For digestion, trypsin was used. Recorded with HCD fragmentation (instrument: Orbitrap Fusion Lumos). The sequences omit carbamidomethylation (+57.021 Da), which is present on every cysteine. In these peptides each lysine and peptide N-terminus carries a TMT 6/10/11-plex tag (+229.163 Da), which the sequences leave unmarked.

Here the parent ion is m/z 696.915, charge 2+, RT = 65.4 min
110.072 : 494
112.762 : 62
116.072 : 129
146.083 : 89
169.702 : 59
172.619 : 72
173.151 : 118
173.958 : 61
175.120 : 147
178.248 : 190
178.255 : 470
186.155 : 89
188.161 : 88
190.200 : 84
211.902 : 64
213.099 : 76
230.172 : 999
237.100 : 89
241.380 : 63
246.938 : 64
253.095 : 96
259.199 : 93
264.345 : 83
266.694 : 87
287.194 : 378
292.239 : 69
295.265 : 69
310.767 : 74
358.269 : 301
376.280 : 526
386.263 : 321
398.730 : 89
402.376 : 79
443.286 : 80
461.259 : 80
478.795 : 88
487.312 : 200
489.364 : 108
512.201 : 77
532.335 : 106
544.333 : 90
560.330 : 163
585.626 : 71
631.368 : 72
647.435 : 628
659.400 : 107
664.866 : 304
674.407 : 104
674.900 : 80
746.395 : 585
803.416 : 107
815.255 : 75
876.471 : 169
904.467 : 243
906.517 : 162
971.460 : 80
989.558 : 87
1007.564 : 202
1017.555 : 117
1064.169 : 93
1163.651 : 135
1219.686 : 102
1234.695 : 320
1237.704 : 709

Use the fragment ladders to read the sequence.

The precursor has m/z 696.915 and charge 2+, which gives a neutral mass of 1391.815 Da.

Beginning at water plus a proton (19.018), read the y ions from the C-terminus:
y1 376.280: +357.262 = K(+229.16)
y2 489.364: +113.084 = L/I
y4 647.435: +158.071 = a gap that could be A + S, or G + T
y 906.517: +259.082 = a gap that could be C(+57.02) + V, or M + Q
y 1007.564: +101.047 = T
Spacing between the final y ion and MH+: 385.26 = a gap that could be R, or G + V, after taking off the terminal +229.16

b ions in order from the N-terminus, measured from a proton (1.007):
b1 287.194: +286.187 = G with the terminal +229.16
b2 386.263: +99.069 = V
b3 487.312: +101.049 = T
b4 544.333: +57.021 = G
b5 631.368: +87.035 = S
b6 746.395: +115.027 = D
b7 803.416: +57.021 = G
b8 904.467: +101.051 = T
b9 1017.555: +113.088 = L/I
Gap between the last b ion and the whole peptide (MH+, less water): 357.26 = K(+229.16)

With a calculated mass of 1391.803 Da, GVTGSDGTLK is the matched peptide. The ladders do not distinguish L from I.

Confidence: confident, 99%
Peaks accounted for: tag ion at 230.172 | a1 at 259.199 | b1 at 287.194 | a2 at 358.269 | y1 at 376.280 | b2 at 386.263 | b3 at 487.312 | y2 at 489.364 | b4 at 544.333 | b5 at 631.368 | y4 at 647.435 | b6 at 746.395 | b7 at 803.416 | a8 at 876.471 | b8 at 904.467 | y7 at 906.517 | y8-H2O at 989.558 | y8 at 1007.564 | b9 at 1017.555